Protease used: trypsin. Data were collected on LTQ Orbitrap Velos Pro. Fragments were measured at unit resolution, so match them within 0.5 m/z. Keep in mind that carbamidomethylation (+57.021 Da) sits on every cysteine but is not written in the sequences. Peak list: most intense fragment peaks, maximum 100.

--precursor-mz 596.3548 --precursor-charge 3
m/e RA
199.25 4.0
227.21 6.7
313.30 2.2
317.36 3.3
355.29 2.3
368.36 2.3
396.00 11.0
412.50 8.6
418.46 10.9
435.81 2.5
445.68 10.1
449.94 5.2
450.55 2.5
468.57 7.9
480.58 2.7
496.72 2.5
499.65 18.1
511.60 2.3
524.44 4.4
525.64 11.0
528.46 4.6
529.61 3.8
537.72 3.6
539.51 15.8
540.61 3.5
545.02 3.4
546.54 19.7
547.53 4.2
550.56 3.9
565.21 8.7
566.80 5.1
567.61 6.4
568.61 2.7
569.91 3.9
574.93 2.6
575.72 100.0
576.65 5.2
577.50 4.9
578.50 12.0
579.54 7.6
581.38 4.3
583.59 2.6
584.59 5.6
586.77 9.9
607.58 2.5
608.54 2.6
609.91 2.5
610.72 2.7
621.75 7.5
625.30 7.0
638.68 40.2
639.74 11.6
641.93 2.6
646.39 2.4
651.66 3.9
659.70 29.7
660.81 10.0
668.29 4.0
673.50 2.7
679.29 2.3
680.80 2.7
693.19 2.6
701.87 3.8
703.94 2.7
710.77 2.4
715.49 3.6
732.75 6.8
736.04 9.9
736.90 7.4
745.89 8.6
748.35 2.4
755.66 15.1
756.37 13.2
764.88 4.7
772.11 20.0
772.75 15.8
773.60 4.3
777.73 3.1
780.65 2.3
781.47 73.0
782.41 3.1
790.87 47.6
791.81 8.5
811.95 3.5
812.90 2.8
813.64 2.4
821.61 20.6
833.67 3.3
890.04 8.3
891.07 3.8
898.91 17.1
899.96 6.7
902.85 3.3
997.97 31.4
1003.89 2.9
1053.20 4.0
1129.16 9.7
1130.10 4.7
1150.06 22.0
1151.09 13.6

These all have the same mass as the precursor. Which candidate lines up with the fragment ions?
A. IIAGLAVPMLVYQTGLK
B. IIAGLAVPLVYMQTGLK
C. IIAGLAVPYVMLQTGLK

IIAGLAVPYVMLQTGLK, candidate C. Match counts for b and y ions: 14 for A, 14 for B and 19 for C.

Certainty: 0.99
Fragment assignments: y10^2+ at 575.72; y7 at 790.87; b7 at 638.68; b10 at 997.97; y6 at 659.70; y10 at 1150.06; y5 at 546.54; b10^2+ at 499.65; b9 at 898.91; b6 at 539.51; b15-18^2+ at 755.66; y10 13C at 1151.09; b7 13C at 639.74; y7^2+ at 396.00; y4 at 418.46; y8^2+ at 445.68; b11^2+ at 565.21; y14^2+ at 745.89; y7 13C at 791.81; b5 at 468.57; b9 13C at 899.96; y5 13C at 547.53; b6 13C at 540.61; y3 at 317.36